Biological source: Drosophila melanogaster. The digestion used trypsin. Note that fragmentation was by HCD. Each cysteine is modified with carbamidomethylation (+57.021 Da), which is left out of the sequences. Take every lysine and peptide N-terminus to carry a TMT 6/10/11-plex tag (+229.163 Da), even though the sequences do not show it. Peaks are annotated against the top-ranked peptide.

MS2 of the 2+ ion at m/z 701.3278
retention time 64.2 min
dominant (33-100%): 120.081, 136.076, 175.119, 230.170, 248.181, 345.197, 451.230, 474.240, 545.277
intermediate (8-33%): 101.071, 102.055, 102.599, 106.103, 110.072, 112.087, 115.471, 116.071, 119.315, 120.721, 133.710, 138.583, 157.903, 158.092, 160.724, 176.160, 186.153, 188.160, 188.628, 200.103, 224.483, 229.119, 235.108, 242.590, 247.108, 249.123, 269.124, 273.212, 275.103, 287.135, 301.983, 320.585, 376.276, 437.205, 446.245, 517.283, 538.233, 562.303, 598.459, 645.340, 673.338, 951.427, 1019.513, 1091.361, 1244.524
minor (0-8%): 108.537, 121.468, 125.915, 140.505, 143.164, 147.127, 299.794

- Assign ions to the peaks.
  y1 +R = 175.12; y3 +FE = 451.23; b1 +D = 345.20; b2 +E = 474.24; b3 +A = 545.28; b4 +Q = 673.34; b6 +YD = 951.43; y1-NH3 = 158.09; y2-NH3 = 287.14; a2 = 446.25; a3 = 517.28; a4 = 645.34; int AQ = 200.10; immonium Q = 101.07; immonium E = 102.06; immonium R-NH3 = 112.09; immonium F = 120.08; immonium Y = 136.08; whole tag = 230.17

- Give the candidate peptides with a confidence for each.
  DEAQYDFER
Match probability: 98%

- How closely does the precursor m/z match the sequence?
  We calculate m/z 701.3278, so the error is 0.0 ppm.